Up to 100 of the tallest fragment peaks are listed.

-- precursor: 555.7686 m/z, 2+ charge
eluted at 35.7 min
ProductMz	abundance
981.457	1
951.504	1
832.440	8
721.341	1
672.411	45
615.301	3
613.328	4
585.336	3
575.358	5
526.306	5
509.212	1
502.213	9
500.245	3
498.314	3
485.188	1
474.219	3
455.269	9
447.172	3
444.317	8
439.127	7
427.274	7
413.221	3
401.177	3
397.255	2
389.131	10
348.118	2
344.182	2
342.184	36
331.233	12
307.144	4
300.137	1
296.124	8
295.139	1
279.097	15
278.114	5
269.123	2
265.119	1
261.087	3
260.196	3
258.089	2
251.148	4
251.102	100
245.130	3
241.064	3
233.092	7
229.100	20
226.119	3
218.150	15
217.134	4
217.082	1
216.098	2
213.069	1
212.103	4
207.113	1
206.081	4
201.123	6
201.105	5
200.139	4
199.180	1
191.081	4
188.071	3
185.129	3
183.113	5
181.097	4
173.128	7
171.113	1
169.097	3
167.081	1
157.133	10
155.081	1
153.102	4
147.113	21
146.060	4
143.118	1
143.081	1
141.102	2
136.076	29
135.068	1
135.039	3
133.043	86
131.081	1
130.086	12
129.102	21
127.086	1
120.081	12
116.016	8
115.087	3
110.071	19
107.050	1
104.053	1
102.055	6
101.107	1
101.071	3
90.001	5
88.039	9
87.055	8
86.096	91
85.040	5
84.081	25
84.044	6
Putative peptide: DYC(cam)PMLIAK
Estimated confidence: 99%
Modifications: carbamidomethylation on C3
Elemental formula: C49H79N11O14S2
Precursor error: -2.1 ppm
Share of listed intensity explained: 74%
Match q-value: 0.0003
Neutral mass: 1109.523 Da
Order not fixed by the main ion series: D1-Y2
Annotated peaks: y1 = 147.113; y2 = 218.150; y3 = 331.233; y4 = 444.317; y5 = 575.358; y6 = 672.411; y7 = 832.440; b2 = 279.097; b3 = 439.127; y1-H2O = 129.102; y1-NH3 = 130.086; y2-H2O = 200.139; y2-NH3 = 201.123; b2-H2O = 261.087; a1 = 88.039; a2 = 251.102; internal-IA-CO = 157.133; internal-IA = 185.129; internal-PM-CO = 201.105; internal-ML-CO = 217.134; internal-PM = 229.100; internal-ML = 245.130; internal-C(cam)P = 258.089; internal-PML = 342.184; internal-C(cam)PM = 389.131; internal-PMLI = 455.269; internal-C(cam)PML = 502.213; internal-PMLIA = 526.306; imm. K-NH3 = 84.081; imm. L/I = 86.096; imm. K = 101.107; imm. M = 104.053; imm. C(cam) = 133.043; imm. Y = 136.076

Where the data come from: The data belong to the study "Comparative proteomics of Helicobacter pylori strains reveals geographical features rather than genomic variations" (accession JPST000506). The sample: organism: Helicobacter pylori. The enzyme used for digestion was trypsin.